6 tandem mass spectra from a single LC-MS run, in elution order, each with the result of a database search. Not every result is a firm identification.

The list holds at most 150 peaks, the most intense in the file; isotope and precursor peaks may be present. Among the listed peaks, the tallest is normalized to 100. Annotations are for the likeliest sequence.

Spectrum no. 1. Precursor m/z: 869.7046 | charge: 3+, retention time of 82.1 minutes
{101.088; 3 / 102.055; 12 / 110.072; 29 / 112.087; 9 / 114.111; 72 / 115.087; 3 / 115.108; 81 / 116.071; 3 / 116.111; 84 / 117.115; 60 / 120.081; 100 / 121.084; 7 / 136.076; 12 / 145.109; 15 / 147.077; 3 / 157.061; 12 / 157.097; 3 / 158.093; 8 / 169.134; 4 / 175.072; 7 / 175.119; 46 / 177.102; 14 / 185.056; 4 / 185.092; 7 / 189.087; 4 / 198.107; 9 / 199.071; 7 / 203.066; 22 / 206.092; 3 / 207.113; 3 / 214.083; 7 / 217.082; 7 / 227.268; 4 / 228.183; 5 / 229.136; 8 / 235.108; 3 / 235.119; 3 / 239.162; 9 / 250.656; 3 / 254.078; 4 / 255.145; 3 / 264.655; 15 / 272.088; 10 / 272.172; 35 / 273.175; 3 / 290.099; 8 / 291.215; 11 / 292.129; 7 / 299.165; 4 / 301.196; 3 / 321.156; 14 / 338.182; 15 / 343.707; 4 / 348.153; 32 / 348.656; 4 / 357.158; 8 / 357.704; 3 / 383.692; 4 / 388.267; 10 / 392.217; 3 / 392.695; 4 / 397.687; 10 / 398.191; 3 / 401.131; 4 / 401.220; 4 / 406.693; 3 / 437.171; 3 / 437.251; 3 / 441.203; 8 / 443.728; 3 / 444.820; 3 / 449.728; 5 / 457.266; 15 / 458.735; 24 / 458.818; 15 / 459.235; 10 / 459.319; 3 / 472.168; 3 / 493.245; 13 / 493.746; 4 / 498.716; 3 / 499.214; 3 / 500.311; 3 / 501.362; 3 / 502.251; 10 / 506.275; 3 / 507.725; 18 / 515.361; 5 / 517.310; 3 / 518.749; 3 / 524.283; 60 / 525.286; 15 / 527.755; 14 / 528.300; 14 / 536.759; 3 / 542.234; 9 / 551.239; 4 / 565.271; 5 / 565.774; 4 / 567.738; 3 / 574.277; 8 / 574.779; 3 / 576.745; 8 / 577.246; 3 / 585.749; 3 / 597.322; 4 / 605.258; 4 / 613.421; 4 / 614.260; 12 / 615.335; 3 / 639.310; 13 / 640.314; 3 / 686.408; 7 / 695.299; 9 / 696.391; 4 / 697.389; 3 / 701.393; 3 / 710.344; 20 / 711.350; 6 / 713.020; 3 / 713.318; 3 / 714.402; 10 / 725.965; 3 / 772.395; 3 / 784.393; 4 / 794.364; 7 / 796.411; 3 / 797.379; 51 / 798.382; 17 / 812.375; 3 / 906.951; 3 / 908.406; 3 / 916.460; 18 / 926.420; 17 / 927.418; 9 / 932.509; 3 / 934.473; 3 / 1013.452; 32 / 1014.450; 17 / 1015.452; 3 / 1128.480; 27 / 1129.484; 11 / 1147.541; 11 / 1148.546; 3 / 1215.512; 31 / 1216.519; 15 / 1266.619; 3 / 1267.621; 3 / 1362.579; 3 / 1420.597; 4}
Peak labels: imm E (102.055) | imm R-NH3 (112.087) | reporter (114.111) | reporter (115.108) | reporter (116.111) | reporter (117.115) | imm F (120.081) | imm F isotope (121.084) | imm Y (136.076) | whole tag (145.109) | internal SS-CO (147.077) | internal SS-H2O (157.061) | y1-NH3 (158.093) | internal SS (175.072) | y1 (175.119) | internal SD-H2O (185.056) | internal SE-CO (189.087) | internal SE-H2O (199.071) | internal SD (203.066) | internal FS-CO (207.113) | internal SE (217.082) | b3-H3PO4^2+ (229.136) | internal FS (235.108) | b4-H3PO4^2+ (264.655) | internal SDS-H2O (272.088) | internal SDS (290.099) | internal SGF (292.129) | y2-NH3 (321.156) | y2 (338.182) | b5-H2O^2+ (348.153) | b5-H2O^2+ isotope (348.656) | b5^2+ (357.158) | b6-H3PO4^2+ (357.704) | b6-H2O^2+ (397.687) | b6-H2O^2+ isotope (398.191) | b7-H3PO4^2+ (401.220) | b6^2+ (406.693) | y3 (437.251) | b7-H2O^2+ (441.203) | b3-H3PO4 (457.266) | b8-H3PO4^2+ (458.735) | b8-H3PO4^2+ isotope (459.235) | b8-H2O^2+ (498.716) | b8-NH3^2+ (499.214) | b9-H3PO4^2+ (502.251) | y4-H2O (506.275) | b8^2+ (507.725) | y4 (524.283) | y4 isotope (525.286) | b4-H3PO4 (528.300) | b9-H2O^2+ (542.234) | b9^2+ (551.239) | b11-H3PO4^2+ (574.277) | b11-H3PO4^2+ isotope (574.779) | b10-H2O^2+ (585.749) | b11-H2O^2+ (614.260) | b5-H3PO4 (615.335) | y5 (639.310) | y5 isotope (640.314) | b5-H2O (695.299) | y6 (710.344) | y6 isotope (711.350) | b6-H3PO4 (714.402) | b6-H2O (794.364) | y7 (797.379) | y7 isotope (798.382) | b6 (812.375) | y8-H2O (908.406) | b8-H3PO4 (916.460) | y8 (926.420) | y8 isotope (927.418) | y9 (1013.452) | y9 isotope (1014.450) | y9 2nd isotope (1015.452) | y10 (1128.480) | y10 isotope (1129.484) | b11-H3PO4 (1147.541) | b11-H3PO4 isotope (1148.546) | y11 (1215.512) | y11 isotope (1216.519) | y12 (1362.579)
Suggested sequence: (itraq4)-RSS(ph)ASVSDSSGFSDSESADSVYR
Est. probability: 60%
Other contenders: (itraq4)-RS(ph)SASVSDSSGFSDSESADSVYR [35%]
The site of the modification is ambiguous.
Observed mass: 2606.092 Da

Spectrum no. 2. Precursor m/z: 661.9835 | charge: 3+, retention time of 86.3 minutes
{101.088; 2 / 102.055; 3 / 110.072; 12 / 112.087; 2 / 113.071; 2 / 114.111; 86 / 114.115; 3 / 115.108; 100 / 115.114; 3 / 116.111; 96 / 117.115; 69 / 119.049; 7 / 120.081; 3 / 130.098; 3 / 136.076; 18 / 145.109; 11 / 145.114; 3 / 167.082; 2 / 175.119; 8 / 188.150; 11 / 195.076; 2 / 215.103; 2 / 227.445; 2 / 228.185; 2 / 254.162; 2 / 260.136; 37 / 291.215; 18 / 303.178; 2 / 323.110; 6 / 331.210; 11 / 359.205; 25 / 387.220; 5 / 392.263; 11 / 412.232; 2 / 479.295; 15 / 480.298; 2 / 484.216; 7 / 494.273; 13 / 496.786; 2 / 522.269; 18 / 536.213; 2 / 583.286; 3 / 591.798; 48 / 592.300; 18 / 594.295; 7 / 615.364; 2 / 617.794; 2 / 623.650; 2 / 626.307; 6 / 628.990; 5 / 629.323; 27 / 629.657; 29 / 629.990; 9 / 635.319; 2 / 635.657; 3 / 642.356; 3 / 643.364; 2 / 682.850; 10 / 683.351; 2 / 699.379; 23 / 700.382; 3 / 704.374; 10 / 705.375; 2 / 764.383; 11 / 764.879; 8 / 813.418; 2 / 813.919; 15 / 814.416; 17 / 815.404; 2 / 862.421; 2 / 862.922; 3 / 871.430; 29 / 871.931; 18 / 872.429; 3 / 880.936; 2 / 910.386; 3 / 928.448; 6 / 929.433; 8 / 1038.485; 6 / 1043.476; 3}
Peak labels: imm R-NH3 (112.087) | reporter (114.111) | reporter (114.115) | reporter (115.108) | reporter (115.114) | reporter (116.111) | reporter (117.115) | imm Y (136.076) | whole tag (145.109) | internal PR (254.162) | b1 (260.136) | y1 (291.215) | a2 (331.210) | b2 (359.205) | y2 (392.263) | y3 (479.295) | y3 isotope (480.298) | internal PRDD (484.216) | a3 (494.273) | b3 (522.269) | y9-NH3^2+ (583.286) | y9^2+ (591.798) | y9^2+ isotope (592.300) | b9-H3PO4^2+ (594.295) | y10-H3PO4^2+ (626.307) | precursor-H3PO4^3+ (629.323) | precursor-H3PO4^3+ isotope (629.657) | precursor-H3PO4^3+ 2nd isotope (629.990) | y4 (642.356) | y4 isotope (643.364) | y11-H3PO4^2+ (682.850) | y11-H3PO4^2+ isotope (683.351) | y5 (699.379) | y5 isotope (700.382) | b5-H3PO4 (704.374) | b5-H3PO4 isotope (705.375) | y12-H3PO4^2+ (764.383) | y12-H3PO4^2+ isotope (764.879) | y13-H3PO4^2+ (813.919) | y13-H3PO4^2+ isotope (814.416) | y7 (929.433) | b7-NH3 (1038.485)
Suggested sequence: (itraq4)-DVYLS(ph)PRDDGYSTK(itraq4)
Est. probability: 99%
Modified residues: an iTRAQ 4-plex tag on the N-terminus, phosphorylation on S5 and an iTRAQ 4-plex tag on K14 | Molecular formula: C78[13C]6H131N20[15N]2O31P | Intensity explained: 83% | Cleavages seen: 10 of 13 | Observed mass: 1982.929 Da | Order not shown by the fragments: L4-S5, P6-R7

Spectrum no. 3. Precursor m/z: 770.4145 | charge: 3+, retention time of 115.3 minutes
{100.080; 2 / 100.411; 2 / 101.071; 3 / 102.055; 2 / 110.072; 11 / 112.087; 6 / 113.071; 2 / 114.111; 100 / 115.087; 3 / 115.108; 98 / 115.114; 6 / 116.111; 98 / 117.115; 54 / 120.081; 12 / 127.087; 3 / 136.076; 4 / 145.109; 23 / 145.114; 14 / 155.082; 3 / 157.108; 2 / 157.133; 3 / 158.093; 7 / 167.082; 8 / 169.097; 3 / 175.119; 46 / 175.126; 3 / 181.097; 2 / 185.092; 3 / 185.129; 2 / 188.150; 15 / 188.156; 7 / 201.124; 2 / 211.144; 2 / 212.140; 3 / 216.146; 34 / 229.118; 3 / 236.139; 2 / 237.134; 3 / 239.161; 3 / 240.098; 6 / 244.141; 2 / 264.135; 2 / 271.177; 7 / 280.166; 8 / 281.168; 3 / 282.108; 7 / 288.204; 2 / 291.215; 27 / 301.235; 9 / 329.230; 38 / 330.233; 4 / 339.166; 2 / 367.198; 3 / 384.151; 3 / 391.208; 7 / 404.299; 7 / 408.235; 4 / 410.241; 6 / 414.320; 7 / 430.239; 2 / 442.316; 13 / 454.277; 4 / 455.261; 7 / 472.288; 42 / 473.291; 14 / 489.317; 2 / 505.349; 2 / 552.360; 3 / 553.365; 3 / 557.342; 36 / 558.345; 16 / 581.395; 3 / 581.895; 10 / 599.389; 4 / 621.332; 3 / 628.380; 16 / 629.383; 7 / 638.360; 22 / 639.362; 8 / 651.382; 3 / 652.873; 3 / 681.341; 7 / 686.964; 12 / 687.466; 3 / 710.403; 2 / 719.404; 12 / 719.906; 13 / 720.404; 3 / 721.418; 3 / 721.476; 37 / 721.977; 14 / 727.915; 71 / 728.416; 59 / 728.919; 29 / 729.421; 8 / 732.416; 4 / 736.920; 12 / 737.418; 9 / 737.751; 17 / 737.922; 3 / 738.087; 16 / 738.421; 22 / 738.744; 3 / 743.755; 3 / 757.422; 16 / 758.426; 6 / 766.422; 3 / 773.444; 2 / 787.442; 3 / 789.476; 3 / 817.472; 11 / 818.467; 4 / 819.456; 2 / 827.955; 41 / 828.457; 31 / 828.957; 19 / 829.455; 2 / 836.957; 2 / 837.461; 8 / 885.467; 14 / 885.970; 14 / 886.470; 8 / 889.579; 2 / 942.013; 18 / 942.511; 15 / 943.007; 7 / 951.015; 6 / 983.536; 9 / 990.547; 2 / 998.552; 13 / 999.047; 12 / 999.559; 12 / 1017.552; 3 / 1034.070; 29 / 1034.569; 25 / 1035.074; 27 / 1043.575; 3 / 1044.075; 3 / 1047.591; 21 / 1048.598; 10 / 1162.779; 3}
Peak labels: imm Q (101.071) | imm E (102.055) | imm R-NH3 (112.087) | reporter (114.111) | reporter (115.108) | reporter (115.114) | reporter (116.111) | reporter (117.115) | internal PG-CO (127.087) | whole tag (145.109) | internal PG (155.082) | y1-H2O (157.108) | internal AL-CO (157.133) | y1-NH3 (158.093) | internal PS-H2O (167.082) | internal PA (169.097) | y1 (175.119) | internal PS (185.092) | internal AL (185.129) | a1 (188.150) | internal SI (201.124) | b1 (216.146) | internal LD (229.118) | y2-NH3 (271.177) | y2 (288.204) | a2 (301.235) | b2 (329.230) | b2 isotope (330.233) | internal PGPR (408.235) | internal PALQ (410.241) | a3 (414.320) | b3 (442.316) | y4-H2O (454.277) | y4-NH3 (455.261) | y4 (472.288) | y4 isotope (473.291) | b4 (557.342) | b4 isotope (558.345) | b5 (628.380) | b5 isotope (629.383) | y6-H3PO4 (638.360) | y6-H3PO4 isotope (639.362) | y14-H3PO4^2+ (727.915) | y14-H3PO4^2+ isotope (728.416) | y14-H3PO4^2+ 2nd isotope (728.919) | y14-H3PO4^2+ 3rd isotope (729.421) | precursor-H3PO4^3+ (737.751) | precursor-H3PO4^3+ isotope (738.087) | precursor-H3PO4^3+ 2nd isotope (738.421) | b6 (757.422) | b6 isotope (758.426) | y7-H3PO4 (766.422) | b14^2+ (787.442) | y16-H3PO4^2+ (827.955) | y16-H3PO4^2+ isotope (828.457) | y16-H3PO4^2+ 2nd isotope (828.957) | y16-H3PO4^2+ 3rd isotope (829.455) | y17-H3PO4^2+ (885.467) | y17-H3PO4^2+ isotope (885.970) | y17-H3PO4^2+ 2nd isotope (886.470) | y18-H3PO4^2+ (942.013) | y18-H3PO4^2+ isotope (942.511) | y18-H3PO4^2+ 2nd isotope (943.007) | b9-H2O (990.547) | y19-H3PO4^2+ (998.552) | y19-H3PO4^2+ isotope (999.047) | y10-H3PO4 (1047.591) | y10-H3PO4 isotope (1048.598)
Suggested sequence: (itraq4)-AILDAEPGPRPALQPS(ph)PSIR
Est. probability: 90%
Modified residues: an iTRAQ 4-plex tag on the N-terminus and phosphorylation on S16 | Molecular formula: C96[13C]3H166N28[15N]O32P | Intensity explained: 72% | Cleavages seen: 10 of 19 | Observed mass: 2308.222 Da | Order not shown by the fragments: P7-Q14, P15-S16, P17-S18

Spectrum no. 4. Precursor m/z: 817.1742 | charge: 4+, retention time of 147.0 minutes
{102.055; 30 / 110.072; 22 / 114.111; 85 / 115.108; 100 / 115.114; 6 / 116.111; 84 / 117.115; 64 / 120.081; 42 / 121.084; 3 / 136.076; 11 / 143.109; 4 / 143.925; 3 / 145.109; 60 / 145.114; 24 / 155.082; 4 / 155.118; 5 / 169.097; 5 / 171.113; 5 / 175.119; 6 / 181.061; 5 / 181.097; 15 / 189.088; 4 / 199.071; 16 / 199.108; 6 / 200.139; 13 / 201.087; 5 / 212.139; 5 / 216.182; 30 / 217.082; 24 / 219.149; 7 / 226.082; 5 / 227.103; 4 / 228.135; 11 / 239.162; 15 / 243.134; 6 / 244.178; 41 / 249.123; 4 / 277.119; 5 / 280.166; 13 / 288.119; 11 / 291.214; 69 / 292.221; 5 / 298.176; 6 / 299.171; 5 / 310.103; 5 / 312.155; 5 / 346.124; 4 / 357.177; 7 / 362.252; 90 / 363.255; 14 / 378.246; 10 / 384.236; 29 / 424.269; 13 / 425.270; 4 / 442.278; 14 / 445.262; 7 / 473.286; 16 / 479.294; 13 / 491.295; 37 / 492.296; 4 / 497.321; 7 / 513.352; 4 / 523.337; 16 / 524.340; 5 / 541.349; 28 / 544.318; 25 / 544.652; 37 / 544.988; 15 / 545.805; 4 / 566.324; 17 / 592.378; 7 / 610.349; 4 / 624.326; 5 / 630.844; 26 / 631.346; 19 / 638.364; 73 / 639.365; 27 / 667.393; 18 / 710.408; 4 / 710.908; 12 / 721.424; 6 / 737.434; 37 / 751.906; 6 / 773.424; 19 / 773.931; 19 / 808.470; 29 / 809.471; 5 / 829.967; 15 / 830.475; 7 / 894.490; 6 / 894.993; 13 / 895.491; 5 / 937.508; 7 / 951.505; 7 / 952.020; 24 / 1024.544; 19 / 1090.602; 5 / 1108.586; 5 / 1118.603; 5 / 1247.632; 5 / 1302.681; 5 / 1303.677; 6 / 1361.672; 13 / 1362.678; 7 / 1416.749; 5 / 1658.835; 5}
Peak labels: imm E (102.055) | reporter (114.111) | reporter (115.108) | reporter (115.114) | reporter (116.111) | reporter (117.115) | imm F (120.081) | imm F isotope (121.084) | whole tag (145.109) | internal PG (155.082) | internal AV (171.113) | internal PT-H2O (181.097) | internal ES-CO (189.088) | internal ES-H2O (199.071) | internal PT (199.108) | internal NL-CO (200.139) | internal EA (201.087) | a1 (216.182) | internal ES (217.082) | internal NL (228.135) | internal IE (243.134) | b1 (244.178) | internal FE-CO (249.123) | internal FE (277.119) | internal PTV-H2O (280.166) | internal SEA (288.119) | y1 (291.214) | y1 isotope (292.221) | internal PTV (298.176) | internal ESE (346.124) | internal IEN (357.177) | y2 (362.252) | y2 isotope (363.255) | b3-H2O (424.269) | b3-H2O isotope (425.270) | b3 (442.278) | y3-H2O (473.286) | y3 (491.295) | y3 isotope (492.296) | a4 (513.352) | b4-H2O (523.337) | b4-H2O isotope (524.340) | b4 (541.349) | b11^2+ (610.349) | y4 (638.364) | y4 isotope (639.365) | b13^2+ (710.408) | y5 (737.434) | b15-H3PO4^2+ (773.424) | b15-H3PO4^2+ isotope (773.931) | y6 (808.470) | y6 isotope (809.471) | b16-H3PO4^2+ (829.967) | b16-H3PO4^2+ isotope (830.475) | b17-H3PO4^2+ (894.490) | b17-H3PO4^2+ isotope (894.993) | b17-H3PO4^2+ 2nd isotope (895.491) | y7 (937.508) | b18-H3PO4^2+ (951.505) | y8 (1024.544)
Suggested sequence: (itraq4)-VPTVPPRPGSSLSGS(ph)IENLESEAVFEAK(itraq4)
Est. probability: 90%
Other contenders: (itraq4)-VPTVPPRPGSSLS(ph)GSIENLESEAVFEAK(itraq4) [5%]
The site of the modification is ambiguous.
Modified residues: an iTRAQ 4-plex tag on the N-terminus, phosphorylation on S15 and an iTRAQ 4-plex tag on K28 | Molecular formula: C135[13C]6H230N35[15N]2O49P | Intensity explained: 73% | Cleavages seen: 13 of 27 | Observed mass: 3264.668 Da | Order not shown by the fragments: P2-T3, P5-S11, L12-S13, G14-E20

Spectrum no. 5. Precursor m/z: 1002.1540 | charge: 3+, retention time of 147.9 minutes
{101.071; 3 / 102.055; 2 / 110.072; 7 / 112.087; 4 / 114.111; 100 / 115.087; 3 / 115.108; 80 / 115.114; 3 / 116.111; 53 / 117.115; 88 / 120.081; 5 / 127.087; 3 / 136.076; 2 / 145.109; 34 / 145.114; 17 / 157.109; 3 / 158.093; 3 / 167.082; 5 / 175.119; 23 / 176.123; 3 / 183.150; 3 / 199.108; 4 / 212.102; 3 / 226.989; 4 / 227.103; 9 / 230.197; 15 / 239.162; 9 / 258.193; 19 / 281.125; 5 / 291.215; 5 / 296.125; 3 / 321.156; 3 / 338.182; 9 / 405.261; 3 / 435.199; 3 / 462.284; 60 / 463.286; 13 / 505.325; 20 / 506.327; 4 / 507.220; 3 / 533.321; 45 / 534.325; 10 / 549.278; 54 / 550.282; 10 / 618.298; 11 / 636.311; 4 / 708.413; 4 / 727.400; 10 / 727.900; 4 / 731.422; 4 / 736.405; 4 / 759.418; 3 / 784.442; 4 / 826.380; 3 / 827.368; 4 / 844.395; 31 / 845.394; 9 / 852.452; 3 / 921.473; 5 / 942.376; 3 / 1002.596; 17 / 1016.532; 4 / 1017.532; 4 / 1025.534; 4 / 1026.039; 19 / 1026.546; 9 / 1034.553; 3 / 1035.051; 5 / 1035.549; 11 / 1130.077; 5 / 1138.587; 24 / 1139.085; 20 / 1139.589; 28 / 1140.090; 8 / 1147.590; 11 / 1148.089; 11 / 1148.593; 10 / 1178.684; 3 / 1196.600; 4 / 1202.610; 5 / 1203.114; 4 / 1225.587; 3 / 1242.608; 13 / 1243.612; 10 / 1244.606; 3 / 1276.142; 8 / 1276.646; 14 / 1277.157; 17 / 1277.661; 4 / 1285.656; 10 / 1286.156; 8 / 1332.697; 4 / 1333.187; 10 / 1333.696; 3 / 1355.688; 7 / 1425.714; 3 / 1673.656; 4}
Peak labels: imm E (102.055) | imm R-NH3 (112.087) | reporter (114.111) | reporter (115.108) | reporter (115.114) | reporter (116.111) | reporter (117.115) | imm F (120.081) | imm Y (136.076) | whole tag (145.109) | y1-H2O (157.109) | y1-NH3 (158.093) | y1 (175.119) | y1 isotope (176.123) | internal PT (199.108) | internal PN (212.102) | internal PE (227.103) | a1 (230.197) | b1 (258.193) | y2-NH3 (321.156) | y2 (338.182) | b2 (405.261) | y3-NH3 (435.199) | b3 (462.284) | b3 isotope (463.286) | a4 (505.325) | a4 isotope (506.327) | b4 (533.321) | b4 isotope (534.325) | y4 (549.278) | y4 isotope (550.282) | y5-H3PO4 (618.298) | b13-H3PO4^2+ (727.400) | b13-H3PO4^2+ isotope (727.900) | a6 (731.422) | b6 (759.418) | y7-H3PO4 (844.395) | y7-H3PO4 isotope (845.394) | y7 (942.376) | y11-H3PO4 (1242.608) | y11-H3PO4 isotope (1243.612) | y11-H3PO4 2nd isotope (1244.606) | y12-H3PO4 (1355.688)
Suggested sequence: (itraq4)-LFGAPEPSTIARS(ph)LPTTVPES(ph)PNYR
Est. probability: 40%
Other contenders: (itraq4)-LFGAPEPS(ph)TIARSLPTTVPES(ph)PNYR [40%]; (itraq4)-LFGAPEPST(ph)IARSLPTTVPES(ph)PNYR [15%]
The site of the modification is ambiguous.
Observed mass: 3003.440 Da

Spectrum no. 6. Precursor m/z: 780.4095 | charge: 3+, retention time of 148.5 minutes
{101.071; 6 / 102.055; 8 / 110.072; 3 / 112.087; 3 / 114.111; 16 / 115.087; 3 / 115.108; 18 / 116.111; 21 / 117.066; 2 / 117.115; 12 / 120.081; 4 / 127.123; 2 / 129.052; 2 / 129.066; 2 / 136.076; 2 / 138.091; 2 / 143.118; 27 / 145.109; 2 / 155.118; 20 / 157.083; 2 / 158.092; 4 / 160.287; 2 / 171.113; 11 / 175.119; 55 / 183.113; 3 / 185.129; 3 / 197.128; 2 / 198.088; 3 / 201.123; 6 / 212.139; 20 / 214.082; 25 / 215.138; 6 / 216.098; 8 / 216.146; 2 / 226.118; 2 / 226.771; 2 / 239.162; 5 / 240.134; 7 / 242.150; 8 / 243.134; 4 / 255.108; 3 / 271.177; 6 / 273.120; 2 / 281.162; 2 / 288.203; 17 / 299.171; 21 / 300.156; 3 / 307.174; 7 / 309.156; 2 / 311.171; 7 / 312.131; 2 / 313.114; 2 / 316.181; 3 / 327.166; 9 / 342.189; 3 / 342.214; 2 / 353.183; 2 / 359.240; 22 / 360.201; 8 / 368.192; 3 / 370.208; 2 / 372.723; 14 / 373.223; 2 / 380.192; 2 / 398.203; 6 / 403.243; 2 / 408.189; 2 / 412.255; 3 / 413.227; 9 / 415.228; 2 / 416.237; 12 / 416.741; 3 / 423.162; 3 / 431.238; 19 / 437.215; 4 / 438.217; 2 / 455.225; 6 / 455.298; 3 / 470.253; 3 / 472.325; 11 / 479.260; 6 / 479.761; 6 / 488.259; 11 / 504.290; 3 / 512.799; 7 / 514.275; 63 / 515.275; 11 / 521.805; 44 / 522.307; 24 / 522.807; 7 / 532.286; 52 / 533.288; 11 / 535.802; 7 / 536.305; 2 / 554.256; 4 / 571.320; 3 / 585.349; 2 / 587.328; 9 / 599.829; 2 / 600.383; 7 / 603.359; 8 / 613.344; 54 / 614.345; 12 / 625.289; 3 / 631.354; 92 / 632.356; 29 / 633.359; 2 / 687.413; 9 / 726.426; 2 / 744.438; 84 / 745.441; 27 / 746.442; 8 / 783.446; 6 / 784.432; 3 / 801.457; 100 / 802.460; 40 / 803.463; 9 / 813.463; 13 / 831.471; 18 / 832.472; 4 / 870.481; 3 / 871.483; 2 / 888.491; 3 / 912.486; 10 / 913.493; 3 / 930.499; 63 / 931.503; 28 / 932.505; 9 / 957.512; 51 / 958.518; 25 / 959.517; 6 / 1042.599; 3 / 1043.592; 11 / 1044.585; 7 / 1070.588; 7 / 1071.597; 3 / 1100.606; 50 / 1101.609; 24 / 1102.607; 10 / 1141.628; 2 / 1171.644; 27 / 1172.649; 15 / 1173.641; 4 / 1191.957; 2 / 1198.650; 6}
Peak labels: imm Q (101.071) | imm E (102.055) | imm R-NH3 (112.087) | reporter (114.111) | reporter (115.108) | reporter (116.111) | reporter (117.115) | internal AG (129.066) | internal GL-CO (143.118) | whole tag (145.109) | y1-NH3 (158.092) | internal GL (171.113) | y1 (175.119) | internal TV-H2O (183.113) | internal IA (185.129) | internal SQ-H2O (198.088) | internal TV (201.123) | internal LE-CO (215.138) | internal SQ (216.098) | b1 (216.146) | internal QL (242.150) | internal LE (243.134) | internal GSQ-H2O (255.108) | y2-NH3 (271.177) | internal GSQ (273.120) | y2 (288.203) | internal GLE (300.156) | b3-H2O (342.189) | y3-NH3 (342.214) | y3 (359.240) | b3 (360.201) | y7^2+ (372.723) | y7^2+ isotope (373.223) | a4 (403.243) | b4-H2O (413.227) | b4 (431.238) | y4-NH3 (455.298) | y4 (472.325) | a5 (504.290) | b5-H2O (514.275) | b5-H2O isotope (515.275) | b5 (532.286) | b5 isotope (533.288) | y5 (600.383) | a6 (603.359) | b6-H2O (613.344) | b6-H2O isotope (614.345) | b6 (631.354) | b6 isotope (632.356) | b6 2nd isotope (633.359) | y6 (687.413) | b7-H2O (726.426) | b7 (744.438) | b7 isotope (745.441) | b7 2nd isotope (746.442) | y8-H2O (783.446) | y8-NH3 (784.432) | y8 (801.457) | y8 isotope (802.460) | y8 2nd isotope (803.463) | b8-H2O (813.463) | b8 (831.471) | b8 isotope (832.472) | b9-H2O (870.481) | b9-H2O isotope (871.483) | b9 (888.491) | y9-H2O (912.486) | y9-H2O isotope (913.493) | y9 (930.499) | y9 isotope (931.503) | y9 2nd isotope (932.505) | b10-H3PO4 (957.512) | b10-H3PO4 isotope (958.518) | b10-H3PO4 2nd isotope (959.517) | y10 (1043.592) | b11-H3PO4 (1070.588) | b11-H3PO4 isotope (1071.597) | y11 (1100.606) | y11 isotope (1101.609) | y11 2nd isotope (1102.607) | b12-H3PO4 (1141.628) | y12 (1171.644) | y12 isotope (1172.649) | b13-H3PO4 (1198.650)
Suggested sequence: (itraq4)-AGSATVLSGS(ph)IAGLEGGSQLALR
Est. probability: 99%
Modified residues: an iTRAQ 4-plex tag on the N-terminus and phosphorylation on S10 | Molecular formula: C93[13C]3H168N28[15N]O36P | Intensity explained: 79% | Cleavages seen: 20 of 22 | Observed mass: 2338.207 Da | Order not shown by the fragments: G2-S3, S10-I11

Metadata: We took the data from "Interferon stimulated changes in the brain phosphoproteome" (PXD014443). Sample species: Mus musculus. Conditions of this sample: material: primary astrocytes; extract: singly phosphorylated peptides; fraction: 2. The peptides result from digestion with trypsin. Instrument: Q Exactive.